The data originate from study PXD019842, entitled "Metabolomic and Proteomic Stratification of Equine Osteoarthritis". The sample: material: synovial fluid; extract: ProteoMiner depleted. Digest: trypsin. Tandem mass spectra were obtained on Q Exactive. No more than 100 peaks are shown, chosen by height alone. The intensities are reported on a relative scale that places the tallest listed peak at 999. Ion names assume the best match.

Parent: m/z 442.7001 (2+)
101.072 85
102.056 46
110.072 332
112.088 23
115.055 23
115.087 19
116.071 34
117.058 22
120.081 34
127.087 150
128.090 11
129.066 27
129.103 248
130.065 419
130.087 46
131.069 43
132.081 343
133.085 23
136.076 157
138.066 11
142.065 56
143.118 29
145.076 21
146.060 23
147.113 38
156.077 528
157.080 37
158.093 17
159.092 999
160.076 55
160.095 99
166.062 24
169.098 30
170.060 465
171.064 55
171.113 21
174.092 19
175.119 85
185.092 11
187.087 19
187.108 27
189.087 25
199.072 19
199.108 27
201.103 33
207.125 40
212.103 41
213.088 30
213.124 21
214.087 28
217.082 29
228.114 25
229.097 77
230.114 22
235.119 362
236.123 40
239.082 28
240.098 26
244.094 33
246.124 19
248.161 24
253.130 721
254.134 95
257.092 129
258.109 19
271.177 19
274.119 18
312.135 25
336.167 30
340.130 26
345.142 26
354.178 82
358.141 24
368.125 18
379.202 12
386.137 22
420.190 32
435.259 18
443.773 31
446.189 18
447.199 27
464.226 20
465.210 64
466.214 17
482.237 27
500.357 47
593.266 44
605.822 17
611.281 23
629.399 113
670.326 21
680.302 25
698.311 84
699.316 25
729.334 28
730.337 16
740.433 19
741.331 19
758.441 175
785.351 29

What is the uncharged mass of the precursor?
Neutral mass: 883.386 Da; formula: (m/z − 1.00728) × 2.

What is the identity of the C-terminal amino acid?
Histidine (H)

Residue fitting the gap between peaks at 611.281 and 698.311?
The residue mass of serine (S) is 87.032, which matches the gap of 87.030.

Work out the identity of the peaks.
ion	m/z
y1 +H	156.08
y2 +P	253.13
y3 +T	354.18
y4 +Q	482.24
y5 +E	611.28
y6 +S	698.31
b2 +WS	274.12
y1-H2O	138.07
y2-H2O	235.12
y3-H2O	336.17
y4-H2O	464.23
y4-NH3	465.21
y5-H2O	593.27
y6-H2O	680.30
a2	246.12
int. TP-CO	171.11
int. SE-CO	189.09
int. SE-H2O	199.07
int. TP	199.11
int. QT-H2O	212.10
int. SE	217.08
int. QT	230.11
int. EQ-H2O	240.10
int. EQ	258.11
int. SEQ	345.14
int. SEQT	446.19
Q immonium	101.07
E immonium	102.06
H immonium	110.07
W immonium	159.09
y1 iso1	157.08
W immonium iso1	160.10
y2-H2O iso1	236.12
y2 iso1	254.13
y4-NH3 iso1	466.21
y6 iso1	699.32

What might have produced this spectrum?
WSEQTPH
Certainty: very strong

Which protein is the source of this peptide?
Plasminogen (PLG, A0A9L0SQ87), residues 366 to 372.